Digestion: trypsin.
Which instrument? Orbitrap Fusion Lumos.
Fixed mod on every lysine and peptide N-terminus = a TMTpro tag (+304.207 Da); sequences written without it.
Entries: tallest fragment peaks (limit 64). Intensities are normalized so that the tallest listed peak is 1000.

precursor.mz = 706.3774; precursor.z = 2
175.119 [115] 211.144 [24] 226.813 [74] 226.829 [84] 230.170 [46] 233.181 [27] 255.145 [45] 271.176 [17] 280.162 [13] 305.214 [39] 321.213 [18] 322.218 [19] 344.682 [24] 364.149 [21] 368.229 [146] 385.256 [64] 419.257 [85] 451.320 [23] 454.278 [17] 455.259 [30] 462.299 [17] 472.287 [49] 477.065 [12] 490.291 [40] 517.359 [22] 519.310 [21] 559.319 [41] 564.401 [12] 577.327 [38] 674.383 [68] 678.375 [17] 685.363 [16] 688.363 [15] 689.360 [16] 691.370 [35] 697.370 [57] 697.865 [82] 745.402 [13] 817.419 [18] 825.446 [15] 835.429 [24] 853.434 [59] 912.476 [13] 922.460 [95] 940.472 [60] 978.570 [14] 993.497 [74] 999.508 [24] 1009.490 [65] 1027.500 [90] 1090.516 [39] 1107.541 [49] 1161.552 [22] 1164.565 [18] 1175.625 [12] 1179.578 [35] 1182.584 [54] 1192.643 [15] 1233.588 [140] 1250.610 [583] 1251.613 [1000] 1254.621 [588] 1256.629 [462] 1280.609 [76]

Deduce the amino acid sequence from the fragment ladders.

Taking the precursor at m/z 706.3774 with its charge of 2+, we get a neutral mass of 1410.740 Da.

y series, reading in from the C-terminus, initial value water plus a proton (19.018):
y1 175.119: +156.101 = R
y3 385.256: +210.137 = a gap that could be L/I + P
y4 472.287: +87.031 = S
y5 559.319: +87.032 = S
y7 835.429: +276.110 = a gap that could be E + F
y8 922.460: +87.031 = S
y9 993.497: +71.037 = A
MH+ exceeds the last y ion by 418.25, corresponding to N with the terminal +304.21

b series, reading in from the N-terminus, initial value a proton (1.007):
b1 419.257: +418.250 = N with the terminal +304.21
b2 490.291: +71.034 = A
b3 577.327: +87.036 = S
b5 853.434: +276.107 = a gap that could be E + F
b6 940.472: +87.038 = S
b7 1027.500: +87.028 = S
Going from the last b ion to the whole peptide (MH+ minus water): 366.24 = an unread stretch

So far the sequence reads NAS[276.107]SS[210.137]R, with masses in place of the unread parts.

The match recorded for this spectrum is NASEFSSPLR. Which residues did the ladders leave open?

- EF: calculated 276.111, observed 276.107
- PL: calculated 210.137, observed 210.137
Peptide mass: 1410.743 Da (calculated).

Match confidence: 0.99
What each peak is: y1 175.12 | y2-NH3 271.18 | y5++ 280.16 | intact tag 305.21 | internal SEF 364.15 | y3-NH3 368.23 | y3 385.26 | b1 419.26 | y4-H2O 454.28 | y4-NH3 455.26 | a2 462.30 | y4 472.29 | b2 490.29 | y5 559.32 | b3 577.33 | b4-H2O 688.36 | y6-NH3 689.36 | precursor-H2O++ 697.37 | precursor-NH3++ 697.87 | y7-H2O 817.42 | a5 825.45 | y7 835.43 | b5 853.43 | a6 912.48 | y8 922.46 | b6 940.47 | y9 993.50 | a7 999.51 | b7-H2O 1009.49 | b7 1027.50